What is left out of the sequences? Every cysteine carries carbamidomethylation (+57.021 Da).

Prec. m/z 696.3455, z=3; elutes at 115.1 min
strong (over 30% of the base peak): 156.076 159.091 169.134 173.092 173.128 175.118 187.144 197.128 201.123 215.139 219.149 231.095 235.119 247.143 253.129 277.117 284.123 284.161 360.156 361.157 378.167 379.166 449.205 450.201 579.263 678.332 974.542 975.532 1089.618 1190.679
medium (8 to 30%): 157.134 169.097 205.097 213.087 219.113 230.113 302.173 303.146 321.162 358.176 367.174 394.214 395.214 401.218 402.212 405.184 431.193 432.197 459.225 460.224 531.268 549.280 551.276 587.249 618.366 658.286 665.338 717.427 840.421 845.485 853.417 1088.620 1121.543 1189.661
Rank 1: APADGYTIGFGAISTNALNPH (confidence 90%)
Mods: none; Theoretical neutral mass: 2086.0120 Da; Share of listed intensity explained: 14%; Protein match: Extra-cytoplasmic Solute Receptor (bug, Q1LQA1); Organism: Cupriavidus metallidurans; Peptide ends: one end was not made by the enzyme
Marked peaks:
| m/z | ion |
|---|---|
| 156.076 | y1 |
| 169.097 | b2 |
| 235.119 | y2-H2O |
| 253.129 | y2 |
| 367.174 | y3 |
| 658.286 | b7-H2O |
| 665.338 | y6 |
| 853.417 | y8 |
| 1121.543 | b12 |

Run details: The sample comes from Cupriavidus metallidurans CH34. Experimental condition: medium: Tris-buffered mineral salt medium with sodium gluconate. Protease used: trypsin. Acquired on Orbitrap Exploris 480 with HCD.